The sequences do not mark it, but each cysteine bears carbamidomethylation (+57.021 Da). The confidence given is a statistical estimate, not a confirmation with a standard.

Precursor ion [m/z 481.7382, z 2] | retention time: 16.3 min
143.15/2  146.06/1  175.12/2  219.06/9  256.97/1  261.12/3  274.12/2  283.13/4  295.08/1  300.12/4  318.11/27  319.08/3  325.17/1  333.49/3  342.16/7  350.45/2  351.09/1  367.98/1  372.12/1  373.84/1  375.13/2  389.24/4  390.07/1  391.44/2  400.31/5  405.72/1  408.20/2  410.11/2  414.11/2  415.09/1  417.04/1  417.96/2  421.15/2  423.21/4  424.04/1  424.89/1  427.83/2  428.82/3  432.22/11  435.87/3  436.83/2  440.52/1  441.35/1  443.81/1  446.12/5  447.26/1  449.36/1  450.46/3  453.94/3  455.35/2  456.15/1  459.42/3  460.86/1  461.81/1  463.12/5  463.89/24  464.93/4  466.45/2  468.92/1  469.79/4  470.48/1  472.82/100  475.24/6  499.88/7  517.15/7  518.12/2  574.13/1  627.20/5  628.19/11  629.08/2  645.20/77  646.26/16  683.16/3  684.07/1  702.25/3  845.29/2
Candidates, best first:
- VW(+31.99)QQQGGK, probability 90%
Modified residues: dioxidation on W2; Backbone bonds with an ion: 5 of 7; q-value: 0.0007; Protein's organism: Escherichia coli; Observed mass: 961.462 Da
Annotation: {"261.12": "y3", "300.12": "b2-H2O", "318.11": "b2", "389.24": "y4", "390.07": "y4 M+1", "432.22": "y7(2+)", "446.12": "b3", "447.26": "b3 M+1", "472.82": "precursor-H2O(2+)", "517.15": "y5", "518.12": "y5 M+1", "628.19": "y6-NH3", "629.08": "y6-NH3 M+1", "645.20": "y6", "646.26": "y6 M+1", "702.25": "b5"}

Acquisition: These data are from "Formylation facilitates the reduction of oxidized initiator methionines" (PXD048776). The analysed material came from Escherichia coli. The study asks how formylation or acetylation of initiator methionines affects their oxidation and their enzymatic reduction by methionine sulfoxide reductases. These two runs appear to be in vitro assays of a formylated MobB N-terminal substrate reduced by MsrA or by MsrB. Sample details: method: C18 nanoLC, Orbitrap Fusion Lumos, positive mode, DDA CID. enzyme=trypsin. Fragmentation technique: CID. Fragment masses are of low resolution, good to about 0.5 m/z.